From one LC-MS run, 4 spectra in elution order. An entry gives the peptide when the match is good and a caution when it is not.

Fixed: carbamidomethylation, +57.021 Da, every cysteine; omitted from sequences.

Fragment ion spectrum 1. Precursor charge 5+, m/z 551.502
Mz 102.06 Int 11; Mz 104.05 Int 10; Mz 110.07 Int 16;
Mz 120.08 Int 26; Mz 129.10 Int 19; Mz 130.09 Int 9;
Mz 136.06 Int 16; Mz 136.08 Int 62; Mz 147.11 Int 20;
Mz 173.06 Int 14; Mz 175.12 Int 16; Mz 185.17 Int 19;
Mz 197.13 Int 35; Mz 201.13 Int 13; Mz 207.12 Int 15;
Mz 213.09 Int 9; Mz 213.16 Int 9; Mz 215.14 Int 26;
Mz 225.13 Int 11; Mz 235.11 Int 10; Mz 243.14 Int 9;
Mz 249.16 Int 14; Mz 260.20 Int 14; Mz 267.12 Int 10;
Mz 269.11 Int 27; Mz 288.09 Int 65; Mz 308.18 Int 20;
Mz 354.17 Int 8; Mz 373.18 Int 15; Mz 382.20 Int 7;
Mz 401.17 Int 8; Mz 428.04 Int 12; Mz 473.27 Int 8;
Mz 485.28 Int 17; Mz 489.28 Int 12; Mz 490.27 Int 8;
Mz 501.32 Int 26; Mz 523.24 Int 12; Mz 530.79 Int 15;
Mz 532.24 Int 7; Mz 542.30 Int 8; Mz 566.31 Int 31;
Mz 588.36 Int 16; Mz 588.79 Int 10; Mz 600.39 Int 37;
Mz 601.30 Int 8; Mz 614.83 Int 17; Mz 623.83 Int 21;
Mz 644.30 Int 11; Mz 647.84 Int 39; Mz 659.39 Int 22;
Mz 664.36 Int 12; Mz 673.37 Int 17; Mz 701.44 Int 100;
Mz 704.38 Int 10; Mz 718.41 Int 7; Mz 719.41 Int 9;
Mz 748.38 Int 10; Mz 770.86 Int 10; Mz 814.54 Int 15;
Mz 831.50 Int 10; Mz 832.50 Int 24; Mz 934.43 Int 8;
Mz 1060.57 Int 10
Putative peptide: IGHPIKEATPDSVIYADGEELKEIK via the M+1 peak, probability 0.90
PTMs: none | Molecular formula: C123H198N30O41 | Matched intensity: 31% | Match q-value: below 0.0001 | Residues the ladder does not order: I1-H3, P4-S12, G18-E23
Ions assigned:
Mz 102.06 Int 11 [immonium E]; Mz 104.05 Int 10 [unknown]; Mz 110.07 Int 16 [immonium H];
Mz 120.08 Int 26 [unknown]; Mz 129.10 Int 19 [y1-18]; Mz 130.09 Int 9 [y1-17];
Mz 136.06 Int 16 [unknown]; Mz 136.08 Int 62 [immonium Y]; Mz 147.11 Int 20 [y1];
Mz 173.06 Int 14 [unknown]; Mz 175.12 Int 16 [unknown]; Mz 185.17 Int 19 [unknown];
Mz 197.13 Int 35 [unknown]; Mz 201.13 Int 13 [unknown]; Mz 207.12 Int 15 [unknown];
Mz 213.09 Int 9 [unknown]; Mz 213.16 Int 9 [unknown]; Mz 215.14 Int 26 [unknown];
Mz 225.13 Int 11 [unknown]; Mz 235.11 Int 10 [unknown]; Mz 243.14 Int 9 [unknown];
Mz 249.16 Int 14 [unknown]; Mz 260.20 Int 14 [y2]; Mz 267.12 Int 10 [unknown];
Mz 269.11 Int 27 [unknown]; Mz 288.09 Int 65 [unknown]; Mz 308.18 Int 20 [b3];
Mz 354.17 Int 8 [unknown]; Mz 373.18 Int 15 [unknown]; Mz 382.20 Int 7 [unknown];
Mz 401.17 Int 8 [int(TPDS)]; Mz 428.04 Int 12 [unknown]; Mz 473.27 Int 8 [y8^2];
Mz 485.28 Int 17 [unknown]; Mz 489.28 Int 12 [unknown]; Mz 490.27 Int 8 [unknown];
Mz 501.32 Int 26 [unknown]; Mz 523.24 Int 12 [unknown]; Mz 530.79 Int 15 [y9^2];
Mz 532.24 Int 7 [unknown]; Mz 542.30 Int 8 [unknown]; Mz 566.31 Int 31 [y10^2];
Mz 588.36 Int 16 [unknown]; Mz 588.79 Int 10 [unknown]; Mz 600.39 Int 37 [unknown];
Mz 601.30 Int 8 [unknown]; Mz 614.83 Int 17 [b12-18^2]; Mz 623.83 Int 21 [b12^2];
Mz 644.30 Int 11 [unknown]; Mz 647.84 Int 39 [y11^2]; Mz 659.39 Int 22 [unknown];
Mz 664.36 Int 12 [b13-18^2]; Mz 673.37 Int 17 [b13^2]; Mz 701.44 Int 100 [unknown];
Mz 704.38 Int 10 [y12^2]; Mz 718.41 Int 7 [unknown]; Mz 719.41 Int 9 [unknown];
Mz 748.38 Int 10 [unknown]; Mz 770.86 Int 10 [unknown]; Mz 814.54 Int 15 [unknown];
Mz 831.50 Int 10 [unknown]; Mz 832.50 Int 24 [unknown]; Mz 934.43 Int 8 [unknown];
Mz 1060.57 Int 10 [y9]

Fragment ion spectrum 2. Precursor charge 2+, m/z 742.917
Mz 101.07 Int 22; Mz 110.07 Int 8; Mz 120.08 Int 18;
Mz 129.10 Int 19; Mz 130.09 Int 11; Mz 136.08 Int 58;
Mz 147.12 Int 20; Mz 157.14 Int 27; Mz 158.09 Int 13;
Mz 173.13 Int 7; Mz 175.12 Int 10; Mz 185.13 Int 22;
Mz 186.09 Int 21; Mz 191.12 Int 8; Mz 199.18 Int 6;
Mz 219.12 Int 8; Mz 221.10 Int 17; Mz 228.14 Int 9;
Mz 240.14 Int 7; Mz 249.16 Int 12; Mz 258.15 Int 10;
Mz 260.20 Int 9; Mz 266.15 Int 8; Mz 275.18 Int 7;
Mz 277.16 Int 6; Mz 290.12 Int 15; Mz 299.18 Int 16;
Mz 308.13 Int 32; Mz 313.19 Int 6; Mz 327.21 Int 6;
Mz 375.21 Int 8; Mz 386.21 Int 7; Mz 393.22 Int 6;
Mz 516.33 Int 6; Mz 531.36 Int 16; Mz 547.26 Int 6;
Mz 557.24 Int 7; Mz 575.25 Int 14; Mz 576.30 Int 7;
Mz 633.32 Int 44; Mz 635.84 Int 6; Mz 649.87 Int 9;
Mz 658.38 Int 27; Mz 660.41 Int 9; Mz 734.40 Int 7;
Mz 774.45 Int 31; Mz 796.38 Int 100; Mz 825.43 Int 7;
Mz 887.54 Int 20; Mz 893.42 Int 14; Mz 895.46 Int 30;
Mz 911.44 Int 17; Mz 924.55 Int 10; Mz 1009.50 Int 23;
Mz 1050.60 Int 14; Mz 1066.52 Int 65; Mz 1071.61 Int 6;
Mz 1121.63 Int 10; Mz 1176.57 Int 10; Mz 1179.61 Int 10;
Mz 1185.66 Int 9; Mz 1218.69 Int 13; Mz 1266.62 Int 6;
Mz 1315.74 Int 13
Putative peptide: NALNFSHALLQQK via the M+1 peak, probability 0.90
PTMs: none | Molecular formula: C66H106N20O19 | Matched intensity: 21% | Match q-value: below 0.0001 | Residues the ladder does not order: N1-A2, S6-L9, L10-Q11
Ions assigned:
Mz 101.07 Int 22 [immonium Q]; Mz 110.07 Int 8 [immonium H]; Mz 120.08 Int 18 [immonium F];
Mz 129.10 Int 19 [y1-18]; Mz 130.09 Int 11 [y1-17]; Mz 136.08 Int 58 [unknown];
Mz 147.12 Int 20 [y1]; Mz 157.14 Int 27 [unknown]; Mz 158.09 Int 13 [a2];
Mz 173.13 Int 7 [unknown]; Mz 175.12 Int 10 [unknown]; Mz 185.13 Int 22 [unknown];
Mz 186.09 Int 21 [b2]; Mz 191.12 Int 8 [unknown]; Mz 199.18 Int 6 [unknown];
Mz 219.12 Int 8 [unknown]; Mz 221.10 Int 17 [unknown]; Mz 228.14 Int 9 [unknown];
Mz 240.14 Int 7 [unknown]; Mz 249.16 Int 12 [unknown]; Mz 258.15 Int 10 [y2-17];
Mz 260.20 Int 9 [unknown]; Mz 266.15 Int 8 [unknown]; Mz 275.18 Int 7 [y2];
Mz 277.16 Int 6 [unknown]; Mz 290.12 Int 15 [unknown]; Mz 299.18 Int 16 [b3];
Mz 308.13 Int 32 [unknown]; Mz 313.19 Int 6 [unknown]; Mz 327.21 Int 6 [unknown];
Mz 375.21 Int 8 [unknown]; Mz 386.21 Int 7 [y3-17]; Mz 393.22 Int 6 [unknown];
Mz 516.33 Int 6 [y4]; Mz 531.36 Int 16 [unknown]; Mz 547.26 Int 6 [unknown];
Mz 557.24 Int 7 [unknown]; Mz 575.25 Int 14 [unknown]; Mz 576.30 Int 7 [unknown];
Mz 633.32 Int 44 [unknown]; Mz 635.84 Int 6 [unknown]; Mz 649.87 Int 9 [y11^2];
Mz 658.38 Int 27 [unknown]; Mz 660.41 Int 9 [unknown]; Mz 734.40 Int 7 [unknown];
Mz 774.45 Int 31 [unknown]; Mz 796.38 Int 100 [unknown]; Mz 825.43 Int 7 [unknown];
Mz 887.54 Int 20 [unknown]; Mz 893.42 Int 14 [unknown]; Mz 895.46 Int 30 [unknown];
Mz 911.44 Int 17 [unknown]; Mz 924.55 Int 10 [y8]; Mz 1009.50 Int 23 [unknown];
Mz 1050.60 Int 14 [unknown]; Mz 1066.52 Int 65 [unknown]; Mz 1071.61 Int 6 [y9];
Mz 1121.63 Int 10 [unknown]; Mz 1176.57 Int 10 [unknown]; Mz 1179.61 Int 10 [unknown];
Mz 1185.66 Int 9 [y10]; Mz 1218.69 Int 13 [unknown]; Mz 1266.62 Int 6 [unknown];
Mz 1315.74 Int 13 [unknown]

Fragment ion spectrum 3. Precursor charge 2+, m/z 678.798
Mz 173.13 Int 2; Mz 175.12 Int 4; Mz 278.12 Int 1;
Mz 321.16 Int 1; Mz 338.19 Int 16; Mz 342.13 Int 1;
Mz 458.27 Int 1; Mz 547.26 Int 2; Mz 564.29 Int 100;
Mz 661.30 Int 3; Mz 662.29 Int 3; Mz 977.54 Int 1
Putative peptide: MDETQWENFR via the M+1 peak, probability 0.50
Ions assigned:
Mz 173.13 Int 2 [unknown]; Mz 175.12 Int 4 [y1]; Mz 278.12 Int 1 [unknown];
Mz 321.16 Int 1 [unknown]; Mz 338.19 Int 16 [unknown]; Mz 342.13 Int 1 [unknown];
Mz 458.27 Int 1 [unknown]; Mz 547.26 Int 2 [y4-18]; Mz 564.29 Int 100 [unknown];
Mz 661.30 Int 3 [unknown]; Mz 662.29 Int 3 [unknown]; Mz 977.54 Int 1 [unknown]

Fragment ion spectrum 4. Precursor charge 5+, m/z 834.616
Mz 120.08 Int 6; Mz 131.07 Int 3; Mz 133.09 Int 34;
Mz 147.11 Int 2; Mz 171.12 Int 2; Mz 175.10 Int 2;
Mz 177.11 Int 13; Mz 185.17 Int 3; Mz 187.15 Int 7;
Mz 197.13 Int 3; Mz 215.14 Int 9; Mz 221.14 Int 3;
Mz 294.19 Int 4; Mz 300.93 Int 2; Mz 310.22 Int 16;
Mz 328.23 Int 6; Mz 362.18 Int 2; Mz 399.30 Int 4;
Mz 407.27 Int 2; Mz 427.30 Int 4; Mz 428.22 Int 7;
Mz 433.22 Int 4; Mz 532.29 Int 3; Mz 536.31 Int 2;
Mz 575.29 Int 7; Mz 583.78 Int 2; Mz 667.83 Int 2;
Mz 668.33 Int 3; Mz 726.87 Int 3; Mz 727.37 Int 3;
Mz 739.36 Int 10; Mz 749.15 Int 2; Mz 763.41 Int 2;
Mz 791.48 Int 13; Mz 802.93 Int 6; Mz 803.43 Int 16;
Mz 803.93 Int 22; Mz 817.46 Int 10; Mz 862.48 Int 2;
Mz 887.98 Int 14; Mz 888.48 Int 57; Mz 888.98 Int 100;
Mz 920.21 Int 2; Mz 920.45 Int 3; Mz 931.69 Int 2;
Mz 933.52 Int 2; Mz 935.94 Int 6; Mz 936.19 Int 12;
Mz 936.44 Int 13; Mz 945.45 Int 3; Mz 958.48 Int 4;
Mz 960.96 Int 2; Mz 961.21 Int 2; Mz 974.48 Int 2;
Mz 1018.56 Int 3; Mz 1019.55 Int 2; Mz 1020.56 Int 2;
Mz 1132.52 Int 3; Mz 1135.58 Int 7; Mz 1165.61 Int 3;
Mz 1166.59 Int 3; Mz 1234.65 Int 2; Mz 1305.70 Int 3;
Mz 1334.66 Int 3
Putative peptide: LTIVPTWEEYTPHSADEHIIELDPGM[+15.9949]AFGTGTHQTTR via the M+2 peak, probability 0.45; alternatively LTIVPTWEEYTPHSADEHIIELDP[+15.9949]GMAFGTGTHQTTR via the M+2 peak, probability 0.15
Same sequence; the site is what is uncertain.
Ions assigned for the first candidate:
Mz 120.08 Int 6 [immonium F]; Mz 131.07 Int 3 [unknown]; Mz 133.09 Int 34 [unknown];
Mz 147.11 Int 2 [unknown]; Mz 171.12 Int 2 [unknown]; Mz 175.10 Int 2 [unknown];
Mz 177.11 Int 13 [unknown]; Mz 185.17 Int 3 [unknown]; Mz 187.15 Int 7 [a2];
Mz 197.13 Int 3 [b2-18]; Mz 215.14 Int 9 [b2]; Mz 221.14 Int 3 [unknown];
Mz 294.19 Int 4 [unknown]; Mz 300.93 Int 2 [unknown]; Mz 310.22 Int 16 [b3-18];
Mz 328.23 Int 6 [b3]; Mz 362.18 Int 2 [unknown]; Mz 399.30 Int 4 [a4];
Mz 407.27 Int 2 [unknown]; Mz 427.30 Int 4 [b4]; Mz 428.22 Int 7 [unknown];
Mz 433.22 Int 4 [unknown]; Mz 532.29 Int 3 [unknown]; Mz 536.31 Int 2 [unknown];
Mz 575.29 Int 7 [unknown]; Mz 583.78 Int 2 [unknown]; Mz 667.83 Int 2 [unknown];
Mz 668.33 Int 3 [unknown]; Mz 726.87 Int 3 [unknown]; Mz 727.37 Int 3 [unknown];
Mz 739.36 Int 10 [y14^2]; Mz 749.15 Int 2 [unknown]; Mz 763.41 Int 2 [unknown];
Mz 791.48 Int 13 [unknown]; Mz 802.93 Int 6 [unknown]; Mz 803.43 Int 16 [unknown];
Mz 803.93 Int 22 [unknown]; Mz 817.46 Int 10 [unknown]; Mz 862.48 Int 2 [unknown];
Mz 887.98 Int 14 [unknown]; Mz 888.48 Int 57 [unknown]; Mz 888.98 Int 100 [unknown];
Mz 920.21 Int 2 [unknown]; Mz 920.45 Int 3 [unknown]; Mz 931.69 Int 2 [unknown];
Mz 933.52 Int 2 [unknown]; Mz 935.94 Int 6 [unknown]; Mz 936.19 Int 12 [unknown];
Mz 936.44 Int 13 [unknown]; Mz 945.45 Int 3 [y26^3]; Mz 958.48 Int 4 [y9];
Mz 960.96 Int 2 [unknown]; Mz 961.21 Int 2 [unknown]; Mz 974.48 Int 2 [y18^2];
Mz 1018.56 Int 3 [unknown]; Mz 1019.55 Int 2 [unknown]; Mz 1020.56 Int 2 [unknown];
Mz 1132.52 Int 3 [unknown]; Mz 1135.58 Int 7 [unknown]; Mz 1165.61 Int 3 [unknown];
Mz 1166.59 Int 3 [unknown]; Mz 1234.65 Int 2 [unknown]; Mz 1305.70 Int 3 [unknown];
Mz 1334.66 Int 3 [unknown]

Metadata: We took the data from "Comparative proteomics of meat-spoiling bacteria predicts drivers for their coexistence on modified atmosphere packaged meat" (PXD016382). Sample details: material: bacterial cells; medium: meat simulation medium; time: exponential growth phase. Proteolysis: trypsin. Instrument: Q Exactive HF-X; fragmentation: HCD.